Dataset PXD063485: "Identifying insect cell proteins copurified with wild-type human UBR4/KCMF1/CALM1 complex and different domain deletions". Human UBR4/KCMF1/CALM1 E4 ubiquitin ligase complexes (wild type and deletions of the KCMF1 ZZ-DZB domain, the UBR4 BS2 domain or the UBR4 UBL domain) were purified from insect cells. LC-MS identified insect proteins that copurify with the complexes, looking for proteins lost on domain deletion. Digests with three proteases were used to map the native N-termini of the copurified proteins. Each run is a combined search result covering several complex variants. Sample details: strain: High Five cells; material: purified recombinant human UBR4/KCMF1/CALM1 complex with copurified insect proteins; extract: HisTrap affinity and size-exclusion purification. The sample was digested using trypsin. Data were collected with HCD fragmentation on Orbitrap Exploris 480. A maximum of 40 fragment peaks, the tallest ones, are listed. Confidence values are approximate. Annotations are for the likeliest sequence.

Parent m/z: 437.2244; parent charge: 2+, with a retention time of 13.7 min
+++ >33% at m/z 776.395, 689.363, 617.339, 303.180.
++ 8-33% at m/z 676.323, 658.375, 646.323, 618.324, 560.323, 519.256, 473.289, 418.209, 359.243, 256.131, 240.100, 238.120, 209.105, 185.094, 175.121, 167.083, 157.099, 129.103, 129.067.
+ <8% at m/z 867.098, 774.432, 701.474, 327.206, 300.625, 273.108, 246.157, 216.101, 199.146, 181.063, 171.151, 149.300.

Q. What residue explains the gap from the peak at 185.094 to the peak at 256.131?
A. They sit 71.037 apart, and that matches alanine (A) (residue mass 71.037).

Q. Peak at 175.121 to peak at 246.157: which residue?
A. A residue mass of 71.037, that of alanine (A), matches the observed gap of 71.036.

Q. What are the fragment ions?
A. 175.121 y1 +R, 246.157 y2 +A, 303.180 y3 +G, 418.209 y4 +N(deam), 519.256 y5 +T, 618.324 y6 +V, 689.363 y7 +A, 776.395 y8 +S, 185.094 b2 +PS, 256.131 b3 +A, 167.083 b2-H2O, 238.120 b3-H2O, 157.099 a2, 129.067 internal GA

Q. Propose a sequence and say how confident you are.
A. PSAVTN(deam)GAR 0.99

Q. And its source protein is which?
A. Fatty acid synthase (LOC113498344, A0A7E5W0P0), residues 2 to 10.

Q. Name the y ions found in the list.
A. y1, y2, y3, y4, y5, y6, y7 and y8.

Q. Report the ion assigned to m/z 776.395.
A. m/z 776.395 represents y8, namely the last 8 residues (SAVTNGAR), charge 1+.